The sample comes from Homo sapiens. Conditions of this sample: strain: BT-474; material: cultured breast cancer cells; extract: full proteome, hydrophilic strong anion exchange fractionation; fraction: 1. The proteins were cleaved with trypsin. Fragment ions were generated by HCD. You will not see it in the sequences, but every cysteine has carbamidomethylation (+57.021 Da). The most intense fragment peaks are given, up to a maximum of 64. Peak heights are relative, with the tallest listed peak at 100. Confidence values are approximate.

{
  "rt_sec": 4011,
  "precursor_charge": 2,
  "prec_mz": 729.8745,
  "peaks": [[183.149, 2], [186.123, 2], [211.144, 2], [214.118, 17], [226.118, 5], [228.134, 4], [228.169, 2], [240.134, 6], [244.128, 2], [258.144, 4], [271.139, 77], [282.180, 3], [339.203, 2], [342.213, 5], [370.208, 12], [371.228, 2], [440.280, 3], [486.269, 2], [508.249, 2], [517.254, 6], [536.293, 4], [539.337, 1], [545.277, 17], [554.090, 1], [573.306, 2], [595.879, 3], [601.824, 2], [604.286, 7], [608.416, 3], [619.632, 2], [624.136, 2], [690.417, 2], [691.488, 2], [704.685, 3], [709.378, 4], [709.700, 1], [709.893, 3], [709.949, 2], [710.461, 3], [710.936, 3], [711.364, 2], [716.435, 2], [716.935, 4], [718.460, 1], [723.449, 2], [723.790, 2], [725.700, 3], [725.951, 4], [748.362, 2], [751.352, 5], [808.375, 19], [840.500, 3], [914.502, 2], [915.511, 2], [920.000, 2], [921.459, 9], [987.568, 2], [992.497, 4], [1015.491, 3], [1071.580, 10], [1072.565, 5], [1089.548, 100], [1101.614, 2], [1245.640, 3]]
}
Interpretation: (carb)-AVGVPALGFSPMNR
Estimated probability: 90%
PTMs: carbamylation on the N-terminus | Chemical formula: C64H103N19O18S | Precursor mass error: -7.2 ppm | Matched intensity: 69% | From protein: Aminoacylase-1 (ACY1, Q03154) | Residues: 354-367 | Organism: Homo sapiens | Precursor neutral mass: 1457.734 Da | Stretches of unproven order: A1-V2, P11-R14
Matched peaks: 517.254 is y4; 604.286 is y5; 751.352 is y6; 808.375 is y7; 921.459 is y8; 992.497 is y9; 1089.548 is y10; 545.277 is y10++; 1245.640 is y12; 214.118 is b2; 271.139 is b3; 370.208 is b4; 186.123 is a2; 342.213 is a4; 282.180 is internal PAL; 339.203 is internal PALG; 486.269 is internal PALGF